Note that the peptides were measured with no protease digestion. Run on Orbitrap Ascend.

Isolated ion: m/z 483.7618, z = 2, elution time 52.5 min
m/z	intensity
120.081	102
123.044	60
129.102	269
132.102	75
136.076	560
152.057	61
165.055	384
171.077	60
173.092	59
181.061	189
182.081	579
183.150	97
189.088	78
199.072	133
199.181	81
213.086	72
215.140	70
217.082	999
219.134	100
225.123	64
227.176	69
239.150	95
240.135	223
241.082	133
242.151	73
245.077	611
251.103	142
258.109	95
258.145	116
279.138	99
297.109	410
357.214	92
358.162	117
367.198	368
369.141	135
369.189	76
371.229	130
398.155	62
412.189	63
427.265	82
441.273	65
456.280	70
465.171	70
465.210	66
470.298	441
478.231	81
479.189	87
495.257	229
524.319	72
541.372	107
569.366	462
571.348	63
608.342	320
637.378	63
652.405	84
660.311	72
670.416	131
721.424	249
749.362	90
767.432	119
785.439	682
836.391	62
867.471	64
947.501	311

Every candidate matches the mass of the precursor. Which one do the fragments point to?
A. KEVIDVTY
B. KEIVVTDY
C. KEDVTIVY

KEIVVTDY, choice B. Compare the matched b and y ions: 5 for A, 9 for B and 3 for C.

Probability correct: 99%
Identified fragments: Y immonium (136.08); y1 (182.08); b2-18 (240.14); b2 (258.15); y2 (297.11); b3 (371.23); y3 (398.16); int EIVV (441.27); b4 (470.30); a5 (541.37); b5 (569.37); b6-18 (652.41); b6 (670.42); b7-18 (767.43); b7 (785.44)
Likely interfering peptide: DELLQKGY, 2+, precursor 483.25. Ions: b2 (245.08); b3 (358.16); y3 (367.20); y4 (495.26); y5 (608.34); y6 (721.42)